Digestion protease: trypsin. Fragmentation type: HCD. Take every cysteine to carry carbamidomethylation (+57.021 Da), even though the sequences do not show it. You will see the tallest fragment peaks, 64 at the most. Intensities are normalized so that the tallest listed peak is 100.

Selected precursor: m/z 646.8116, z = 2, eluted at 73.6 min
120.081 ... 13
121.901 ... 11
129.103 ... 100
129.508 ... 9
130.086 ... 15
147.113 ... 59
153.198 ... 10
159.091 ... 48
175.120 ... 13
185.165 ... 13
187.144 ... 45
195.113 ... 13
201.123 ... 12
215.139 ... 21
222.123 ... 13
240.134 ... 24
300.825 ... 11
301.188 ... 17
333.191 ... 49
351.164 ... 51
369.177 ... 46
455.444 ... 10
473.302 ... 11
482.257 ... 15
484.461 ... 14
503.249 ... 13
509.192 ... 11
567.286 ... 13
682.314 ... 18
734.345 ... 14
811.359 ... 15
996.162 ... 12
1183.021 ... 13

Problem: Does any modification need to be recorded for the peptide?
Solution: Yes, the following: cyclisation to pyroglutamate on the N-terminus.

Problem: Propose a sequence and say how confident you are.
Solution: [-17.0265]-QKELEDAYWK
Estimated confidence: high, 99%

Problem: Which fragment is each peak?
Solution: 147.113 is y(1), 333.191 is y(2), 567.286 is y(4), 682.314 is y(5), 811.359 is y(6), 240.134 is b(2), 369.177 is b(3), 482.257 is b(4), 129.103 is y(1)-H2O, 130.086 is y(1)-NH3, 222.123 is b(2)-H2O, 351.164 is b(3)-H2O, 159.091 is W immonium